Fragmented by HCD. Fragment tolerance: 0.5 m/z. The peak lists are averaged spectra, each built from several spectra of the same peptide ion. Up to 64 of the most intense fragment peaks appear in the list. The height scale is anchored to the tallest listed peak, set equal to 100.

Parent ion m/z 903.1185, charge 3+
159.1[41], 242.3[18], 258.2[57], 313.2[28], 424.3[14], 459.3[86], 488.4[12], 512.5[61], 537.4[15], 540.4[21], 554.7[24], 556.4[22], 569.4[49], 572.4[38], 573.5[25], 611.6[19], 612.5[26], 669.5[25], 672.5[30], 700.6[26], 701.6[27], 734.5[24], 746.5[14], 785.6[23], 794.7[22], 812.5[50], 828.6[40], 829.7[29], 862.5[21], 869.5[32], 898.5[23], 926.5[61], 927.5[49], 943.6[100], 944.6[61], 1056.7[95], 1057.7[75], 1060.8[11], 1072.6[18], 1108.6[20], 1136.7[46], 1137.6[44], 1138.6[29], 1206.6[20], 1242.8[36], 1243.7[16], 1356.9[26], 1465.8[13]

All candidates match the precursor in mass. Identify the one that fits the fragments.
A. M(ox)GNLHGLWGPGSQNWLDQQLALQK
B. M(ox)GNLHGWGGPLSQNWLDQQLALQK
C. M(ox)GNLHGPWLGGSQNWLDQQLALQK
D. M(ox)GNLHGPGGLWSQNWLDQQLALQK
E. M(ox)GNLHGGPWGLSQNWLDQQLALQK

Candidate B: M(ox)GNLHGWGGPLSQNWLDQQLALQK. Looking at matched b and y ions, we get 15 for A, 18 for B, 15 for C, 14 for D and 15 for E.

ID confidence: probable, 95%
Peak assignments:
ion	m/z
Imm-W	159.1
y4	459.3
b10^2+	512.5
b5	569.4
y5	572.4
b12^2+	612.5
y6	700.6
b7	812.5
y7	828.6
b8	869.5
a9	898.5
b9	926.5
y8	943.6
y8 13C	944.6
y9	1056.7
y9 13C	1057.7
a11	1108.6
b11	1136.7
b12-NH3	1206.6
y10	1242.8
y10 13C	1243.7
y11	1356.9
b14	1465.8